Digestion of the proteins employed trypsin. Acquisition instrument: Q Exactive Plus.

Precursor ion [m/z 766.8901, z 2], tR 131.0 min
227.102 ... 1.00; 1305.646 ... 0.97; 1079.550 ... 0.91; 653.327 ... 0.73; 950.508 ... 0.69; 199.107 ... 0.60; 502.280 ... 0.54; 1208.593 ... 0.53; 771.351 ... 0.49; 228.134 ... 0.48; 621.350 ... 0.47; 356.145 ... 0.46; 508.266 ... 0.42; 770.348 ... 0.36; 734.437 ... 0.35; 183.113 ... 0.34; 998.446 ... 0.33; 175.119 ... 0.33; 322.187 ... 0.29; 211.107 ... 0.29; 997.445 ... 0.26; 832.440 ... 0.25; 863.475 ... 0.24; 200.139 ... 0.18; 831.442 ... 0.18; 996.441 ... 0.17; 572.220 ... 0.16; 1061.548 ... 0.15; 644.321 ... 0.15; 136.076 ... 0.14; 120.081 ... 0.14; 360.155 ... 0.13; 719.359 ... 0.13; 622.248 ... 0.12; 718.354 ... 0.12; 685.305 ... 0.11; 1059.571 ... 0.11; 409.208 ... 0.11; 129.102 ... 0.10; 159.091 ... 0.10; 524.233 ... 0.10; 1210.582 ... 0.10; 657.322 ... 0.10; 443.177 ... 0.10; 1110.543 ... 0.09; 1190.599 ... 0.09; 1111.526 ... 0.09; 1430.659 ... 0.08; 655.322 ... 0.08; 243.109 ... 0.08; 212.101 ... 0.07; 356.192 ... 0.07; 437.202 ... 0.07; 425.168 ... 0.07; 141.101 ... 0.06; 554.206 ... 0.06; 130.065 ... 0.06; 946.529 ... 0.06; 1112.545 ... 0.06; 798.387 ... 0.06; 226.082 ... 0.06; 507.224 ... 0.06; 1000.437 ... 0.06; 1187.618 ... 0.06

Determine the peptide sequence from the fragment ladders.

In neutral form, the 2+ precursor at m/z 766.8901 has a mass of 1531.766 Da.

y ladder as read from the C-terminus, with water plus a proton (19.018) as the base:
y1 175.119: +156.101 = R
y2 322.187: +147.068 = F
y3 508.266: +186.079 = W
y4 621.350: +113.084 = L/I
y5 734.437: +113.087 = L/I
y6 863.475: +129.038 = E
y7 950.508: +87.033 = S
y8 1079.550: +129.042 = E
y9 1208.593: +129.043 = E
y10 1305.646: +97.053 = P
Subtract the last y ion from the whole peptide (MH+): 227.13 = a gap that could be A + R, or L/I + N, or Q + V

What the steps support is (227.13 Da)PEESELLWFR; they leave the rest open. Leu and Ile weigh the same, so both are written L.

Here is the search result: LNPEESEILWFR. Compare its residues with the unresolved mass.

The gap of 227.13 is LN, calculated 227.127.
Total: 1531.767 Da calculated, 1531.766 Da from the precursor.

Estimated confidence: 0.99
What each peak is: int. PE 227.102 | y10 1305.646 | y8 1079.550 | y10^2 653.327 | y7 950.508 | int. PE-CO 199.107 | y9 1208.593 | b2 228.134 | y4 621.350 | int. PEE 356.145 | y3 508.266 | y5 734.437 | y1 175.119 | y2 322.187 | b2-NH3 211.107 | y6 863.475 | a2 200.139 | int. PEESE 572.220 | y8-H2O 1061.548 | y10-H2O^2 644.321 | immonium F 120.081 | int. PEESEI 685.305 | immonium W 159.091 | int. PEES 443.177 | int. NP 212.101 | b4-NH3 437.202